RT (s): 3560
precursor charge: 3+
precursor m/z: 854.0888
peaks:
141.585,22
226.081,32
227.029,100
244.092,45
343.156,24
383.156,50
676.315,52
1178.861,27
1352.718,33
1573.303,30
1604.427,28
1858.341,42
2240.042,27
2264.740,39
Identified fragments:
ion	m/z
y6	676.315
b2	244.092
b3	343.156
b2-H2O	226.081
b4-NH3	383.156
Putative peptide: QDVGISAAFLADVRPQTDGC[Carbamidomethyl]NGLR
Assignment confidence: 60%
Lower-ranked matches: something else (40%)
Observed mass: 2559.245 Da

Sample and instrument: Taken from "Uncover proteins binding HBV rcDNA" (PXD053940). The sample analysed here came from Homo sapiens. The peptides come from proteins digested with trypsin. MS2 spectra: HCD, acquired on Orbitrap Exploris 480.